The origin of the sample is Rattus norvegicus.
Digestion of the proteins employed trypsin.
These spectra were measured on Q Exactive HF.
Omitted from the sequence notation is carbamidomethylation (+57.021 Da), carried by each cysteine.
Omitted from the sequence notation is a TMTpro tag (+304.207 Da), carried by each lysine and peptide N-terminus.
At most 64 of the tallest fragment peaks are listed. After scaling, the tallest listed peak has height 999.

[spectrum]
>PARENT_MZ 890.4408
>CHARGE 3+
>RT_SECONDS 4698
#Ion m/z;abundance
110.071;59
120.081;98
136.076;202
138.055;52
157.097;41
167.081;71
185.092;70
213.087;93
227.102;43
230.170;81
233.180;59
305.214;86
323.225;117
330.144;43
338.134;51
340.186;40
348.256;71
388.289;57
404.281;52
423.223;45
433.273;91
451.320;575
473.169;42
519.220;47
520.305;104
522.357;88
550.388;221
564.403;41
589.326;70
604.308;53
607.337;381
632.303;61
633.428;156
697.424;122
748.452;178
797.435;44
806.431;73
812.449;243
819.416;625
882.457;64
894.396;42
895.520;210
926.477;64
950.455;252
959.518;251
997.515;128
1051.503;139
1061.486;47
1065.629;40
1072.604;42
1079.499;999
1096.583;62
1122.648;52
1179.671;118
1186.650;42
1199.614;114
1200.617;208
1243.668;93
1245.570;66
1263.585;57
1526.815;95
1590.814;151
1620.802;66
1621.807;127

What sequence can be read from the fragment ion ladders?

For the precursor at m/z 890.4408 in charge state 3+, the neutral mass is 2668.301 Da.

y series, read from the C-terminus, beginning at water plus a proton (19.018):
y1 451.320: +432.302 = K(+304.21)
y2 550.388: +99.068 = V
y3 697.424: +147.036 = M(+15.99)
y4 812.449: +115.025 = D
y5 959.518: +147.069 = F
y6 1072.604: +113.086 = L/I
y 1186.650: +114.046 = a gap consistent with N, or G + G
y 1243.668: +57.018 = G
y 1590.814: +347.146 = a stretch that the mass alone does not identify
Between the last y ion and the whole peptide (MH+): 1078.49 = a stretch that the mass alone does not identify

In the b series, reading runs from the N-terminus and begins at a proton (1.007):
b 433.273: +432.266 = maybe Q, or A + G, after taking off the terminal +304.21; order not shown
b 520.305: +87.032 = S
b 607.337: +87.032 = S
b 819.416: +212.079 = maybe D + P; order not shown
b 950.455: +131.039 = M
b 1079.499: +129.044 = E
b 1263.585: +184.086 = maybe P + S; order not shown

Joining the ladders at b 1263.585 and y 1243.668: 163.06 = Y

Together the steps give {432.266}SS{212.079}ME{184.086}YG{114.046}LFDM(ox)VK, with each open stretch written as its mass. L stands for leucine or isoleucine, which have the same mass.

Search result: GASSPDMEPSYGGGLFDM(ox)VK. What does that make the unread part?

432.266: (tmtpro)-GA, 432.266 by calculation
212.079: PD, 212.080 by calculation
184.086: PS, 184.085 by calculation
114.046: GG, 114.043 by calculation
Its calculated mass is 2668.301 Da, and the precursor gives 2668.301.

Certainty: confident, 99%
What each peak is:
120.081 Imm-F
136.076 Imm-Y
157.097 internal SP-CO
167.081 internal SP-H2O
185.092 internal SP
213.087 internal PD
227.102 internal EP
305.214 whole tag
433.273 b2
451.320 y1
473.169 internal PDME
519.220 internal PSYGGG
520.305 b3
550.388 y2
589.326 b4-H2O
607.337 b4
633.428 y3-CH4SO
697.424 y3
748.452 y4-CH4SO
812.449 y4
819.416 b6
895.520 y5-CH4SO
950.455 b7
959.518 y5
1051.503 a8
1061.486 b8-H2O
1065.629 y7-CH4SO
1072.604 y6
1079.499 b8
1122.648 y8-CH4SO
1179.671 y9-CH4SO
1186.650 y8
1243.668 y9
1245.570 b10-H2O
1263.585 b10
1526.815 y12-CH4SO
1590.814 y12